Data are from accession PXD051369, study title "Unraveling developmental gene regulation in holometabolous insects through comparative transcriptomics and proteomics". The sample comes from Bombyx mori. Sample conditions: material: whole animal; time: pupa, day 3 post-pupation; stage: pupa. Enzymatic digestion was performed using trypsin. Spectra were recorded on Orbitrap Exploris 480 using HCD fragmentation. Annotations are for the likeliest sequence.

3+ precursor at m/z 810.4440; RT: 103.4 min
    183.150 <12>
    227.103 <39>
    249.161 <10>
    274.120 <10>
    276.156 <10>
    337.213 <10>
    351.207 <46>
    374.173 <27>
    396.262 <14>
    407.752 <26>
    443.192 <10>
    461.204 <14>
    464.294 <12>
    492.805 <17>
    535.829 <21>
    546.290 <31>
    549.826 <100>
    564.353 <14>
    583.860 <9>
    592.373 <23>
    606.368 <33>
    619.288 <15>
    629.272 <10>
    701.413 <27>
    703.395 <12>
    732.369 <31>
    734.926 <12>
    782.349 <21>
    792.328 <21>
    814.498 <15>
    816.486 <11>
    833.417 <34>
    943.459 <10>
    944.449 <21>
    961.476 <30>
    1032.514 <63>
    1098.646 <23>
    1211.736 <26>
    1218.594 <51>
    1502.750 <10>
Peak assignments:
276.156,y2
351.207,b7^2
396.262,b4
407.752,b8^2
464.294,b9^2
492.805,b10^2
546.290,y5
549.826,b11^2
564.353,b6
606.368,b12^2
701.413,b7
732.369,y6
734.926,b14^2
814.498,b8
833.417,y7
943.459,y8-H2O
944.449,y8-NH3
961.476,y8
1032.514,y9
1098.646,b11
1211.736,b12
1218.594,y10
1502.750,y13
Proposed peptide: KGPIPAHLLGNIWAQTWGNVEK - 99%
Mods: none
Error: +3.5 ppm
Source protein: Angiotensin-converting enzyme (B9X255)
Residues: 261-282
Protein's organism: Bombyx mori
Precursor neutral mass: 2428.310 Da